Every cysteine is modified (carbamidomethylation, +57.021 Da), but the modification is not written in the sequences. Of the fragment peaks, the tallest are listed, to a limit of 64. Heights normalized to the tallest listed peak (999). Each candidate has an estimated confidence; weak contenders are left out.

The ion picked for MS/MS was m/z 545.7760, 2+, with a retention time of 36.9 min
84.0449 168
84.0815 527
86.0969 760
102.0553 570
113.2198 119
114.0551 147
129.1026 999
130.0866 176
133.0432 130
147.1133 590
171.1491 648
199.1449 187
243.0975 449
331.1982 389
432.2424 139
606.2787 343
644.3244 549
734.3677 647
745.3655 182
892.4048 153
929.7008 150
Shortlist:
- VVM(+15.99)TPDTPSK (prob. 99%)
PTMs: oxidation on M3; Chemical formula: C46H79N11O17S; Calculated mass: 1089.5376 Da; Share of listed intensity explained: 57%; Measured neutral mass: 1089.537 Da; Order not fixed by the main ion series: P5-D6, P8-S9
Marked peaks: 84.0815 imm(K-NH3); 129.1026 y(1)-H2O; 130.0866 y(1)-NH3; 147.1133 y(1); 171.1491 a(2); 199.1449 b(2); 331.1982 y(3); 432.2424 y(4); 644.3244 y(6); 745.3655 y(7); 892.4048 y(8)

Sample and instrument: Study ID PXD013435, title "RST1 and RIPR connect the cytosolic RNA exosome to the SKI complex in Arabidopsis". The sample comes from Arabidopsis thaliana. The proteins were cleaved with trypsin. The mass spectrometer used for acquisition was Q Exactive.